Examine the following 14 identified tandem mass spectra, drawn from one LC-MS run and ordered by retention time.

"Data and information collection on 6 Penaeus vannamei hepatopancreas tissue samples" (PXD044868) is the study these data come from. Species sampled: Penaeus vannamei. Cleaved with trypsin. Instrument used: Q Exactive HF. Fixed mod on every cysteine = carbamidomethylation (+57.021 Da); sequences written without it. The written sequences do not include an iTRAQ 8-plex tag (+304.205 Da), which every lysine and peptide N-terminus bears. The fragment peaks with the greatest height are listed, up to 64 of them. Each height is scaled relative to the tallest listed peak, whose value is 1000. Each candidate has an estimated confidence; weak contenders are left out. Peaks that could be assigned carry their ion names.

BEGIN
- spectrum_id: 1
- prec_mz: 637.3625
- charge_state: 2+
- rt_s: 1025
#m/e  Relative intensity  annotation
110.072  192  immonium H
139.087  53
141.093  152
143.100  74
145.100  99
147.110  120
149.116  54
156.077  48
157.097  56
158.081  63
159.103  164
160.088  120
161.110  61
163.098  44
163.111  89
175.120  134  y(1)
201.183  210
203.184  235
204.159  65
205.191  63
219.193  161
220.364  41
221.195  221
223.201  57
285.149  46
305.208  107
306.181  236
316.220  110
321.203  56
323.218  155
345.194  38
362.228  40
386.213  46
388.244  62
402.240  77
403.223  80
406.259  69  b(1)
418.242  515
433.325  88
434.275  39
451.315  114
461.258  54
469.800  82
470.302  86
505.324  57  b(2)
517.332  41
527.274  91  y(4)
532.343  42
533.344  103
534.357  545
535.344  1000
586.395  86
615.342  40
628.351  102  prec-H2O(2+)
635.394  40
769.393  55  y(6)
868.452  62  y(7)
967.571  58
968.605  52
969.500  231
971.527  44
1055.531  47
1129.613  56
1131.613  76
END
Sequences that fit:
* TVIEHSQR | very likely
Bond coverage: 4 of 7 | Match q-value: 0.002 | Neutral mass: 1272.710 Da | Stretches of unproven order: I3-E4, H5-Q7

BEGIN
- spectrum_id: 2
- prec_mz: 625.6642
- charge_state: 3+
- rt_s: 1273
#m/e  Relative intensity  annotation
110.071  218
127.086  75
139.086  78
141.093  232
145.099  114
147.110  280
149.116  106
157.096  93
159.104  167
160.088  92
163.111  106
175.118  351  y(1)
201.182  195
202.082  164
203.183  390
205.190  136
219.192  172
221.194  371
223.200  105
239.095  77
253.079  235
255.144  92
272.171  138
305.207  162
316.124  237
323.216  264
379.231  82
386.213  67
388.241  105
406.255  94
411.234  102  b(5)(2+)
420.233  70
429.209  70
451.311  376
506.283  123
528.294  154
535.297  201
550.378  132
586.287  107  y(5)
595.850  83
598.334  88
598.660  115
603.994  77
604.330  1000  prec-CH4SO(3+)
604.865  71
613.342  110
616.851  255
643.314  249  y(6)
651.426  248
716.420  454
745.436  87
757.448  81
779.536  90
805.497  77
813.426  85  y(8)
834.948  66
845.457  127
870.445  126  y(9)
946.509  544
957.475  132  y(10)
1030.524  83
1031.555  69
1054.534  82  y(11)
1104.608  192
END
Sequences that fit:
* RGM(ox)VGPSGGLGPQGER | very likely
Bond coverage: 7 of 15 | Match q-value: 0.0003 | Neutral mass: 1873.971 Da | Stretches of unproven order: R1-G5, G9-L10, P12-E15

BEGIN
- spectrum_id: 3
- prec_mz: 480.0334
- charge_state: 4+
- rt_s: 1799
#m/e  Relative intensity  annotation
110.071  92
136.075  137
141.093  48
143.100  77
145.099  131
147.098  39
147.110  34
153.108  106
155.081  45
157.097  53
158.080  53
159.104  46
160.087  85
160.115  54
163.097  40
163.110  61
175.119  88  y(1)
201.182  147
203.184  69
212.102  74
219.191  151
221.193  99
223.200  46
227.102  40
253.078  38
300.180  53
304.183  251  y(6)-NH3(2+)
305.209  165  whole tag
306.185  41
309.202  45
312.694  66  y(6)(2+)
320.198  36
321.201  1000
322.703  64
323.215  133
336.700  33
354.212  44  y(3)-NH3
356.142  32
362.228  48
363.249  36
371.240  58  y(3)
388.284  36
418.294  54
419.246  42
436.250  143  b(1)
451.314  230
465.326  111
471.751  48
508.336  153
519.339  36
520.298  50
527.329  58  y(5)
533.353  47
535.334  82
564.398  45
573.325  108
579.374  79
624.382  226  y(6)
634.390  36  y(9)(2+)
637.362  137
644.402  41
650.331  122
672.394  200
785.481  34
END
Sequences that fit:
* MVDPNKPGVPVR | near certain
Bond coverage: 6 of 11 | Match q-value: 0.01 | Neutral mass: 1916.104 Da | Stretches of unproven order: V2-D3, P4-K6, G8-V9, P10-V11

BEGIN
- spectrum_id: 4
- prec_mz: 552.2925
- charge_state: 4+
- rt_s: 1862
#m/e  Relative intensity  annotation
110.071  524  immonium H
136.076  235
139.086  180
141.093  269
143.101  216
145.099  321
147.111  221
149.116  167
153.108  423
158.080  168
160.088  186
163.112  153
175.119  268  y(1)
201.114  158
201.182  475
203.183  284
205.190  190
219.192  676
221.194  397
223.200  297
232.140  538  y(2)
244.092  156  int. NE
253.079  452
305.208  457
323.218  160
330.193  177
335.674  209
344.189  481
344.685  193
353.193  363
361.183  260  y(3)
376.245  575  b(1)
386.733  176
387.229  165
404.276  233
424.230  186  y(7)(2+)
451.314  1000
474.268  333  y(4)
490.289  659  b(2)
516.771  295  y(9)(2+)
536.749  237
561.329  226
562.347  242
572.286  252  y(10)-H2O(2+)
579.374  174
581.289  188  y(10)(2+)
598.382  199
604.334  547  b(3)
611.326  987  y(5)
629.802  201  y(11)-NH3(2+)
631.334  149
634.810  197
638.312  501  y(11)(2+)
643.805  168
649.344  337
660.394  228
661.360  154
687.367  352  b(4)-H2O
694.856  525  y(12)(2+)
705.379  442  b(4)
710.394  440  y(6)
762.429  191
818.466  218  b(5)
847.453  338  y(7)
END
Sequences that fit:
* ANNTLLNEGQHVHLEGR | near certain
Bond coverage: 15 of 16 | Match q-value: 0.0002 | Neutral mass: 2205.141 Da | Stretches of unproven order: G9-Q10

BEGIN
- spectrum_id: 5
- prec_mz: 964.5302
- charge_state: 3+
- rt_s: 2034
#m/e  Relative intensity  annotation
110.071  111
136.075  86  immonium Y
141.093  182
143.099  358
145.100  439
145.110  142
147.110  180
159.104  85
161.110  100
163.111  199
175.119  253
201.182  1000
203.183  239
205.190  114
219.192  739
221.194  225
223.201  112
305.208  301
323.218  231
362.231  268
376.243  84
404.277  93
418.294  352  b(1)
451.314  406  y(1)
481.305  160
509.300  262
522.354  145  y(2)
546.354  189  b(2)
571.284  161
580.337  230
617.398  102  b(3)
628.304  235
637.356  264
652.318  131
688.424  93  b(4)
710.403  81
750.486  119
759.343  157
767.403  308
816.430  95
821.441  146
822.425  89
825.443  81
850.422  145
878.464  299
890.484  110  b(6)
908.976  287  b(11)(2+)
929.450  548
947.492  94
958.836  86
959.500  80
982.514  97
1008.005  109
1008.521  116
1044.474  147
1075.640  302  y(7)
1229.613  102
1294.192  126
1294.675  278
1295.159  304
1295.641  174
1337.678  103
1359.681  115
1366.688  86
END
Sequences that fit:
* LQAASDESYKDPTNLQAK | very likely
Bond coverage: 8 of 17 | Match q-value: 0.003 | Neutral mass: 2890.569 Da | Stretches of unproven order: S5-D6, E7-D11, P12-Q16

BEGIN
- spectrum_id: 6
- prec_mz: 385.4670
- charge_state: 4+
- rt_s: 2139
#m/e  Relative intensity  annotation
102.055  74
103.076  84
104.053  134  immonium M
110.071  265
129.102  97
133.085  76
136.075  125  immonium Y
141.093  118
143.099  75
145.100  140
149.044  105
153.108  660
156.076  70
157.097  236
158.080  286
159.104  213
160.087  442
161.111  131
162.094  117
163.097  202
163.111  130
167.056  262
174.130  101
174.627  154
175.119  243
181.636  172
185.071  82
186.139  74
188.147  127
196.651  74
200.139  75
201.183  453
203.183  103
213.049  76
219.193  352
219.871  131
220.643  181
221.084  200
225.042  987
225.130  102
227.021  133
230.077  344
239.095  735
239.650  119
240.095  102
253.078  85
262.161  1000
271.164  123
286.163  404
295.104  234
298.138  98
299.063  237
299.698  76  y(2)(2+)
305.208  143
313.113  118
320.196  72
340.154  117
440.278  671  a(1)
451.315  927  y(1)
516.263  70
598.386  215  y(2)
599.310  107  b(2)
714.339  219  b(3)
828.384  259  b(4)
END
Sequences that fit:
* YMDNIFK | very likely
Bond coverage: 5 of 6 | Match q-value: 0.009 | Neutral mass: 1537.839 Da | Stretches of unproven order: Y1-M2

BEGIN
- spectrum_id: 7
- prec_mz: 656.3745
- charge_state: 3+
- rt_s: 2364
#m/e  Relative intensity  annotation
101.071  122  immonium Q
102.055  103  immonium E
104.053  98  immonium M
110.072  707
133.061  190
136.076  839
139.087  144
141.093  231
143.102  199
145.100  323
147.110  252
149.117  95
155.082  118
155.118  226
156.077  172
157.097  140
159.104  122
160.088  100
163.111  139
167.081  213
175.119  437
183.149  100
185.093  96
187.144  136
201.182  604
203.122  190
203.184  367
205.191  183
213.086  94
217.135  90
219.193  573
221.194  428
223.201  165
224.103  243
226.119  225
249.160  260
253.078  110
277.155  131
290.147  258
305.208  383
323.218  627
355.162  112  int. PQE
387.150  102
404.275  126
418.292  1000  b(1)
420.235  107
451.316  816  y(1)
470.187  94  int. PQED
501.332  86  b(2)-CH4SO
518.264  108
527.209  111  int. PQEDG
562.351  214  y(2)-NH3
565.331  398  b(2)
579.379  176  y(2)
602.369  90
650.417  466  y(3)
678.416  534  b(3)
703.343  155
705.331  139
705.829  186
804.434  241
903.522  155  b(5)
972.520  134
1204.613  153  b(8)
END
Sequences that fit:
* LM(ox)LPQEDGLAQK | near certain
Bond coverage: 8 of 11 | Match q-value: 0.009 | Neutral mass: 1966.102 Da | Stretches of unproven order: P4-Q5, E6-G8

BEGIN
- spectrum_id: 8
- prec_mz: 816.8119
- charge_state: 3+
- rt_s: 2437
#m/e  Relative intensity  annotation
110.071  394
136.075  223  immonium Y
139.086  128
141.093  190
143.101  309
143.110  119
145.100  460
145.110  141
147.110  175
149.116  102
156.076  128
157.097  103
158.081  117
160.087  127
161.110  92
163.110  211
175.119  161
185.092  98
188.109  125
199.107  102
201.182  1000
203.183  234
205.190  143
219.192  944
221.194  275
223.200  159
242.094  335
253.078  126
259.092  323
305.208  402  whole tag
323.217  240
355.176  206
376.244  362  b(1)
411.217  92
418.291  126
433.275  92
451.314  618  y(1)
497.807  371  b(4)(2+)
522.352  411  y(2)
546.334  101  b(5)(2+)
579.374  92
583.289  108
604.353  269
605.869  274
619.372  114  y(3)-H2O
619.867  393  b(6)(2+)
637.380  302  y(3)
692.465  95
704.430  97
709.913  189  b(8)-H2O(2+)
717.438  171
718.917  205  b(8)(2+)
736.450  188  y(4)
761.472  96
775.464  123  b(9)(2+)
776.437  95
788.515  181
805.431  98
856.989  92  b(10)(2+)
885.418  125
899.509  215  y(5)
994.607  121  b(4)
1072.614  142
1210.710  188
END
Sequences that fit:
* AGKEPFPTIYVDAK | near certain
Bond coverage: 10 of 13 | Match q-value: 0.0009 | Neutral mass: 2447.414 Da | Stretches of unproven order: G2-E4, P7-T8

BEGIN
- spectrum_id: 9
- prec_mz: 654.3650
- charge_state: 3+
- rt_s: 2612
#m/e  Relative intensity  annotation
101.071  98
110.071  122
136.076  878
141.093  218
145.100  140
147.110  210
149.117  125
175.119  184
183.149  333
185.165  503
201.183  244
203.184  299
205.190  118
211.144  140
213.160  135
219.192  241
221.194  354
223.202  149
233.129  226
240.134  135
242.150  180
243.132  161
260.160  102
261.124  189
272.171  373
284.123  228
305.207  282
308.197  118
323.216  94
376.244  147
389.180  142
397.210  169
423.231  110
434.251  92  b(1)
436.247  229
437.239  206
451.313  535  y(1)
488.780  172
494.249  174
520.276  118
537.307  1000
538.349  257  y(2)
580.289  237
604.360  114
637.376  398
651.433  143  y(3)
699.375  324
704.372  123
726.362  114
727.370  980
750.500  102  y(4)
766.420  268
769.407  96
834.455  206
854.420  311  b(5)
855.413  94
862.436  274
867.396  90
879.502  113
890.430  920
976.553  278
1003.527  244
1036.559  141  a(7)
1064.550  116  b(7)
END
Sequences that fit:
* EESFGPIM(ox)VISK | very likely
Bond coverage: 7 of 11 | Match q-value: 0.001 | Neutral mass: 1960.073 Da | Stretches of unproven order: E2-G5, P6-I7

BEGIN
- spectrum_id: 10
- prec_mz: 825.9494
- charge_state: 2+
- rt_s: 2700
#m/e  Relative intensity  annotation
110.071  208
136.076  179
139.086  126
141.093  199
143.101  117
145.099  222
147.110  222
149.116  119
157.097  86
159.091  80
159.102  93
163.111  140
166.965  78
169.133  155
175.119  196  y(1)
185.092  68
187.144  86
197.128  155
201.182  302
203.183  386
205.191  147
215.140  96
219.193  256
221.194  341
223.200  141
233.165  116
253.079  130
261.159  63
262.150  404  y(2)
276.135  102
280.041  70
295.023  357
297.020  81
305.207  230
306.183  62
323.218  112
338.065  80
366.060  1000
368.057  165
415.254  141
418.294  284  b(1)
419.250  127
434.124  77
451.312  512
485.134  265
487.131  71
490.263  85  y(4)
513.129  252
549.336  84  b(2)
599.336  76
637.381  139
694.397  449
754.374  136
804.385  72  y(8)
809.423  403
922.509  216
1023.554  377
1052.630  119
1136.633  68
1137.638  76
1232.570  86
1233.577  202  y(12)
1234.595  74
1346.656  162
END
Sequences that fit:
* IMANLGAADIDSR | very likely
Bond coverage: 6 of 12 | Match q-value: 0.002 | Neutral mass: 1649.884 Da | Stretches of unproven order: A3-L5, G6-D9, I10-D11

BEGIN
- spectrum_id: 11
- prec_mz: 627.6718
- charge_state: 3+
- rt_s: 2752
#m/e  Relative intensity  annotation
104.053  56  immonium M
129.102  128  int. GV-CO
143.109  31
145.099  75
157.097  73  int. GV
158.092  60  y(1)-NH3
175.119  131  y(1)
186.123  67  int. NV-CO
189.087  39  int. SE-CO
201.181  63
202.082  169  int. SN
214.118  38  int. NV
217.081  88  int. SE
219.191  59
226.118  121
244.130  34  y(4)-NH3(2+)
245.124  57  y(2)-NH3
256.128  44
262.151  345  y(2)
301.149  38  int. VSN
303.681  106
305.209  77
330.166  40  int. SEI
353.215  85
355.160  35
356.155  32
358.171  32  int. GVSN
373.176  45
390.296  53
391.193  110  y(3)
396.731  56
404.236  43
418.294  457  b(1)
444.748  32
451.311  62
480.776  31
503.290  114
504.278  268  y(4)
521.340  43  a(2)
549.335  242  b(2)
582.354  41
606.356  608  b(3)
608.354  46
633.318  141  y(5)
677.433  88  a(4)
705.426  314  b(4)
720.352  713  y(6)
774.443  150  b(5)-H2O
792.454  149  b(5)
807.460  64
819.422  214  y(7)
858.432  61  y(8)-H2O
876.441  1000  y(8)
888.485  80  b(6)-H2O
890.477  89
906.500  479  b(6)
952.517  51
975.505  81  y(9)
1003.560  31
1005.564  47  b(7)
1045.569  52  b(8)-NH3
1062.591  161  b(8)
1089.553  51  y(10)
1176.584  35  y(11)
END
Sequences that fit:
* LMGVSNVGVSEIESR | near certain
Bond coverage: 14 of 14 | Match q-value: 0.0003 | Neutral mass: 1879.994 Da | Stretches of unproven order: none

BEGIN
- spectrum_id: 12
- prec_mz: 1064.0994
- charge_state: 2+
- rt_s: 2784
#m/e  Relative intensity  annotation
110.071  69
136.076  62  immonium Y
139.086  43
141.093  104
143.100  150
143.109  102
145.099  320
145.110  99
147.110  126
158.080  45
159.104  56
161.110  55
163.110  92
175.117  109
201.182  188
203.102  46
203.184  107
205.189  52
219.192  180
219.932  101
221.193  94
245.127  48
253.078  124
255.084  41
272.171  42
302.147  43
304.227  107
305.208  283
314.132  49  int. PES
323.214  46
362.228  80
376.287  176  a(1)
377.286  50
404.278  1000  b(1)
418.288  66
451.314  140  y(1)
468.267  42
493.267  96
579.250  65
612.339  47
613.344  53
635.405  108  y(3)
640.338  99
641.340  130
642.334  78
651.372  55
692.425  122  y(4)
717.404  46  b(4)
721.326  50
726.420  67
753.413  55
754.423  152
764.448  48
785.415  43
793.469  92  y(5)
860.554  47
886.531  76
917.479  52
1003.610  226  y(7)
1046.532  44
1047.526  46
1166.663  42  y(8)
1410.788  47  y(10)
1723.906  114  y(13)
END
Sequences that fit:
* VPESPFYPLTGPSK | near certain
Bond coverage: 8 of 13 | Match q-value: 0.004 | Neutral mass: 2126.184 Da | Stretches of unproven order: P2-S4, P5-F6, P8-L9, P12-S13

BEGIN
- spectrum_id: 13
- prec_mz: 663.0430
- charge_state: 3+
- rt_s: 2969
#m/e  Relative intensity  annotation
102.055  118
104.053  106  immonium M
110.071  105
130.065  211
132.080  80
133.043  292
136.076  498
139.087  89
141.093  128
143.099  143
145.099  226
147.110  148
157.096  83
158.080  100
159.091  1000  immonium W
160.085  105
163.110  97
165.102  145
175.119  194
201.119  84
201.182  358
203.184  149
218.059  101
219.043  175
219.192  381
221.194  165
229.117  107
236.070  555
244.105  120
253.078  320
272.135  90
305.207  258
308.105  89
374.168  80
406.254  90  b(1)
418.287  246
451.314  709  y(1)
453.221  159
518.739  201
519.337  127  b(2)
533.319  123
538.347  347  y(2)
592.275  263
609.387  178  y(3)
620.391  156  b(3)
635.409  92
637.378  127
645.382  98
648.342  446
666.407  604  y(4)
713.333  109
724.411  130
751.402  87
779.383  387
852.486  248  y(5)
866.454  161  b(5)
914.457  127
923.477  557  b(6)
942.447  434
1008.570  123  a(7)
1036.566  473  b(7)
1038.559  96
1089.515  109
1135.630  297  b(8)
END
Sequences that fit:
* TITMDGLVWGASK | near certain
Bond coverage: 11 of 12 | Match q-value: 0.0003 | Neutral mass: 1986.107 Da | Stretches of unproven order: M4-D5

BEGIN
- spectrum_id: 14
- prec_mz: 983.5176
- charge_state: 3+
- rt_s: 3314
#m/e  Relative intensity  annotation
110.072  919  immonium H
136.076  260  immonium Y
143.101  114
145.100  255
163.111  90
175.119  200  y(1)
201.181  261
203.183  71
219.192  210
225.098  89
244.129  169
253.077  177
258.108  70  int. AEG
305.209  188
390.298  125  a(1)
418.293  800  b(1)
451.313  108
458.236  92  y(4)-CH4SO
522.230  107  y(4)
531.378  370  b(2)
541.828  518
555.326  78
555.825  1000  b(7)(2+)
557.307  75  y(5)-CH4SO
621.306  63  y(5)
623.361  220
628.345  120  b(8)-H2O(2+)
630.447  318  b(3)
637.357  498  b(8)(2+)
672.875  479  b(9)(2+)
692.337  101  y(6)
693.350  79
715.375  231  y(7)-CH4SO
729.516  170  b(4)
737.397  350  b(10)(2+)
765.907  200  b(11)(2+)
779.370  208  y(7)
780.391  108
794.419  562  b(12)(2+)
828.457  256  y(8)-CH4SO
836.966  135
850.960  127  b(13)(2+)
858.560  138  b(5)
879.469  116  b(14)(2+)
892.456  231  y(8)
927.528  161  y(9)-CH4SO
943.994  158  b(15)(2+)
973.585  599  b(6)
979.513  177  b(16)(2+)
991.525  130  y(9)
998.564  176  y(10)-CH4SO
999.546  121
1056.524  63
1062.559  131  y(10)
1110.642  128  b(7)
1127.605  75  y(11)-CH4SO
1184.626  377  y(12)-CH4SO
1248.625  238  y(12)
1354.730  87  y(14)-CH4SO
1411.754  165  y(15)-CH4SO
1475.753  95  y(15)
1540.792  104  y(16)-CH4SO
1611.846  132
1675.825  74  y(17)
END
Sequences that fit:
* IIVVEDHYAEGGIGEAVLSAVAM(ox)ER | near certain
Bond coverage: 22 of 24 | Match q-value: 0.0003 | Neutral mass: 2947.531 Da | Stretches of unproven order: A22-E24